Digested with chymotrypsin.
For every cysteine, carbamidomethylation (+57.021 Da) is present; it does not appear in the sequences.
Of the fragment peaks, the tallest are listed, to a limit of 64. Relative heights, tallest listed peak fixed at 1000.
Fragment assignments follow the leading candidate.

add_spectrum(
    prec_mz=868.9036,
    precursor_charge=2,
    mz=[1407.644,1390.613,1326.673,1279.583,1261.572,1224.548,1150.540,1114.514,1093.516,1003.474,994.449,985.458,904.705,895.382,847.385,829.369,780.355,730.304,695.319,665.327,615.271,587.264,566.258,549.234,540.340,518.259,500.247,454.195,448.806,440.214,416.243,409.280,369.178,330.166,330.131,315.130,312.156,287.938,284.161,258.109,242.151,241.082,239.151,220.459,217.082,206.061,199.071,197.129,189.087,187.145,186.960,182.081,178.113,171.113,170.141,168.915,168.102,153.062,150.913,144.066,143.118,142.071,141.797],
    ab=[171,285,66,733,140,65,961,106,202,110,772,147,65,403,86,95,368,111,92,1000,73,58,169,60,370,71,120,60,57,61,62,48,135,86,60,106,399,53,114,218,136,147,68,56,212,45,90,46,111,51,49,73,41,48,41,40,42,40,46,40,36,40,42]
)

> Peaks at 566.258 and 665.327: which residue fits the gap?
The gap equals 99.069 and corresponds to valine (V), which has a residue mass of 99.068.

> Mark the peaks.
189.087 = a2 | 199.071 = b2-H2O | 217.082 = b2 | 242.151 = internal IQ | 258.109 = internal QE | 312.156 = b3-H2O | 315.130 = internal QEG | 330.131 = internal VDD | 330.166 = b3 | 440.214 = b4-H2O | 500.247 = internal DVRE | 549.234 = y4-NH3 | 566.258 = y4 | 587.264 = b5 | 665.327 = y5 | 695.319 = y12-H2O²⁺ | 780.355 = y6 | 895.382 = y7 | 994.449 = y8 | 1093.516 = y9 | 1150.540 = y10 | 1261.572 = y11-H2O | 1279.583 = y11 | 1390.613 = y12-NH3 | 1407.644 = y12

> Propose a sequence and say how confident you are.
- DTIQEGVVDDVREDF: 99%